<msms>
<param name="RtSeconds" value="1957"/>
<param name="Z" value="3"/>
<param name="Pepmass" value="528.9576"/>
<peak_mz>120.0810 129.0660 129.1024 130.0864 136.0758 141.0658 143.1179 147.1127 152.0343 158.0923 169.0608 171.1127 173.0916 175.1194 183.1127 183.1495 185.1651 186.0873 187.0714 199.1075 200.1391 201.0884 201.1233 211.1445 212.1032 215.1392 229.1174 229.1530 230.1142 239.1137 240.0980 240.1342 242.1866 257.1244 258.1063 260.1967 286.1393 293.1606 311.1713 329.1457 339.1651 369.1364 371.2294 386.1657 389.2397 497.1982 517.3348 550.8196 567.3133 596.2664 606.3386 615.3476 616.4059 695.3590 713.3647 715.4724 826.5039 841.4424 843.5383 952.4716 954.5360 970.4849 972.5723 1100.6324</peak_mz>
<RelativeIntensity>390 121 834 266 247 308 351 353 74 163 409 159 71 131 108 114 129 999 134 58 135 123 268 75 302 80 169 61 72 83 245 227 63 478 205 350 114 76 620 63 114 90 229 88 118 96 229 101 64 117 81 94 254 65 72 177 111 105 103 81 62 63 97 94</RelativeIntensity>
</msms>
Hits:
* ANAVEGAEQVVKEIK - 0.99
Modifications: none
Elemental formula: C68H117N19O24
Calculated monoisotopic mass: 1583.8519 Da
Intensity explained: 67%
Cleavages seen: 11 of 14
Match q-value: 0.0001
Neutral mass: 1583.851 Da
Matched peaks: {"186.09": "b2", "129.10": "y1-H2O", "257.12": "b3", "169.06": "b2-NH3", "147.11": "y1", "143.12": "AV-CO internal", "260.20": "y2", "201.12": "VE-CO internal", "130.09": "y1-NH3", "616.41": "y5", "240.10": "b3-NH3", "371.23": "y3-H2O", "517.33": "y4", "258.11": "EQ internal", "715.47": "y6", "229.12": "VE internal", "158.09": "a2", "171.11": "AV internal", "187.07": "EG internal", "201.09": "AE internal", "129.07": "GA internal", "389.24": "y3", "596.27": "b7-NH3", "286.14": "VEG internal", "339.17": "b4-NH3", "826.50": "y7-NH3", "843.54": "y7", "550.82": "y10++", "972.57": "y8", "1100.63": "y10", "386.17": "GAEQ internal", "239.11": "b3-H2O", "606.34": "y11-H2O++", "230.11": "EQ-CO internal", "173.09": "AE-CO internal", "242.19": "y2-H2O", "329.15": "AEQ internal"}

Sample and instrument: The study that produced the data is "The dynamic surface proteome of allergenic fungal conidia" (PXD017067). Recorded for this sample: organism: Alternaria alternata; material: resting conidia. Digestion of the proteins employed trypsin. The instrument in this experiment was Q Exactive.